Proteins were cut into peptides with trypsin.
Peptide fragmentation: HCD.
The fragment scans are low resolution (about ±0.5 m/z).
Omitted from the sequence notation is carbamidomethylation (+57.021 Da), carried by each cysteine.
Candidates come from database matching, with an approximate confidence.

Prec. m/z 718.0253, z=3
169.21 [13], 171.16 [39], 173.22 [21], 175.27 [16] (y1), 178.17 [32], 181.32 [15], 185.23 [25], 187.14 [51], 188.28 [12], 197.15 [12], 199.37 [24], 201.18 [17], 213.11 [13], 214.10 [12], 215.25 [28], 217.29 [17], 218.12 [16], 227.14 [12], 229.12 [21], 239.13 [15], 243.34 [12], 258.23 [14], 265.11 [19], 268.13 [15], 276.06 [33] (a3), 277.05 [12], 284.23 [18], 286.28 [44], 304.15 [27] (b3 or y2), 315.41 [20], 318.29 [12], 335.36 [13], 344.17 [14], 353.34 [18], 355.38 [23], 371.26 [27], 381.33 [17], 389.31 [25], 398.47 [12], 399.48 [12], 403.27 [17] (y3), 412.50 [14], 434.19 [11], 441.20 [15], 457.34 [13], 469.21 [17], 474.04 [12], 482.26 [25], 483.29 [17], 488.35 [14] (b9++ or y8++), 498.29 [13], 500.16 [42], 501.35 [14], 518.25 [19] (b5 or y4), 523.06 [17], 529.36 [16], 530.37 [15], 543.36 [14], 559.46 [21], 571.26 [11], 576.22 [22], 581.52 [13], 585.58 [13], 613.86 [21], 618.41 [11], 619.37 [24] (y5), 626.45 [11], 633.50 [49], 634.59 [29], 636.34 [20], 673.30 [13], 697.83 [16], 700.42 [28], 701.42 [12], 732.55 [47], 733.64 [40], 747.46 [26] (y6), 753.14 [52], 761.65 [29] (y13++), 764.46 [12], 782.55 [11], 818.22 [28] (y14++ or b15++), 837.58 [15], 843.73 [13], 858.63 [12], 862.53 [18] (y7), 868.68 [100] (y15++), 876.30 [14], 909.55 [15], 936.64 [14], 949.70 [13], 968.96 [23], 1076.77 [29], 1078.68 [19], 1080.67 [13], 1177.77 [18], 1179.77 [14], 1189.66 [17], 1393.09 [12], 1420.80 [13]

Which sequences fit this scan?
ESSITIENTTTLDKTDVER (almost certain)

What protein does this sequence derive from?
Chaperone protein DnaK (dnaK, Q9RY23), residues 492 to 510.

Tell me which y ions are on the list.
y1, y3, y5, y6, y7, y13 and y15.

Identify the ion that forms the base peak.
The signal at m/z 868.68 is annotated y15++: the last 15 residues (TIENTTTLDKTDVER), charge 2+.

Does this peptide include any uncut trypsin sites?
The sequence shows 1: after K14.